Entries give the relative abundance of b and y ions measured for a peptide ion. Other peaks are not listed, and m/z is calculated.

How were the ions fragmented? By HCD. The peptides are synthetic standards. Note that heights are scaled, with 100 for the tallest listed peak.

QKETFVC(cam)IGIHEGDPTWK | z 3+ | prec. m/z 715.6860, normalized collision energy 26
147.113   12.5 = y1
333.192   12.5 = y2
386.203   9.4 = b3
485.225   15.6 = y8^2
531.293   100.0 = y4
570.278   6.2 = y10^2
626.820   6.2 = y11^2
703.341   9.4 = y6
706.835   34.4 = y12^2
756.369   21.9 = y13^2
807.883   18.8 = b14^2
829.903   18.8 = y14^2
832.384   12.5 = y7
880.427   28.1 = y15^2
944.949   43.8 = y16^2
969.442   12.5 = y8
1139.548   9.4 = y10

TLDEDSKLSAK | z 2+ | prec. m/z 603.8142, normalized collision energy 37
147.113   22.0 = y1
215.139   50.0 = b2
218.150   13.0 = y2
305.182   32.0 = y3
317.200   2.0 = y6^2
330.166   19.0 = b3
374.714   4.0 = y7^2
418.266   36.0 = y4
439.235   6.0 = y8^2
459.209   2.0 = b4
496.748   18.0 = y9^2
546.361   13.0 = y5
553.290   8.0 = y10^2
574.235   2.0 = b5
633.393   37.0 = y6
748.420   31.0 = y7
789.362   1.0 = b7
877.463   27.0 = y8
902.447   2.0 = b8
992.490   100.0 = y9
1105.573   4.0 = y10

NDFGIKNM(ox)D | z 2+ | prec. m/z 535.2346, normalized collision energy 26
134.045   3.0 = y1
230.077   74.0 = b2
281.080   5.0 = y2
377.146   37.0 = b3
395.123   14.0 = y3
395.198   1.0 = b7^2
420.700   11.0 = y7^2
434.167   16.0 = b4
468.716   4.0 = b8^2
478.213   1.0 = y8^2
523.218   54.0 = y4
547.251   6.0 = b5
636.302   19.0 = y5
693.324   100.0 = y6
789.389   6.0 = b7
840.392   69.0 = y7
955.419   7.0 = y8

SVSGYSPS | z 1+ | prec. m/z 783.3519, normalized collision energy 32
187.108   19.0 = b2
203.103   100.0 = y2
274.140   6.0 = b3
290.135   46.0 = y3
331.161   12.0 = b4
494.225   7.0 = b5
581.257   10.0 = b6